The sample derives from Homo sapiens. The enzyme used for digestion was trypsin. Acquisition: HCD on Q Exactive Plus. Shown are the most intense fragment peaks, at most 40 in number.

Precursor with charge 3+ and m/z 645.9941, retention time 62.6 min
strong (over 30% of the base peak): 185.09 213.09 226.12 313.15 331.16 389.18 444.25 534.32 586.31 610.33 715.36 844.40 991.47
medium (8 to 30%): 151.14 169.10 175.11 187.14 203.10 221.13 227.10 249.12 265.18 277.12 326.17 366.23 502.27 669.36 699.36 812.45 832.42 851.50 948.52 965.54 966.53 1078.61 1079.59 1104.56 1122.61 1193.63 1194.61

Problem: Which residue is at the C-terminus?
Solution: Lysine, symbol K.

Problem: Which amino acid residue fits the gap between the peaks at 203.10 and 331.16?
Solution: Observed difference: 128.06. Matching residue: glutamine (Q). Residue mass: 128.06.

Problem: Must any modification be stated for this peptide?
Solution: Yes. Mods: a SILAC label on K16.

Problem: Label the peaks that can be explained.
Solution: 991.47: y8, 226.12: int. PQ, 185.09: b2-H2O, 389.18: int. PQY, 715.36: y6, 586.31: y5, 313.15: b3-H2O, 444.25: b4, 331.16: b3, 844.40: y7, 366.23: y3, 832.42: b7, 669.36: b6, 151.14: y1, 249.12: int. FE-CO, 265.18: y2, 1104.56: y9, 502.27: int. IPQY, 277.12: int. FE, 175.11: a2, 203.10: b2

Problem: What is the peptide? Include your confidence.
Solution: TTQIPQYLFEEGYTNK[Label:2H(4)]
Posterior probability: 0.99

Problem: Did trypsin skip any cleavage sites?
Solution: No missed cleavages.

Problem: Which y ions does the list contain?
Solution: y1, y2, y3, y5, y6, y7, y8 and y9.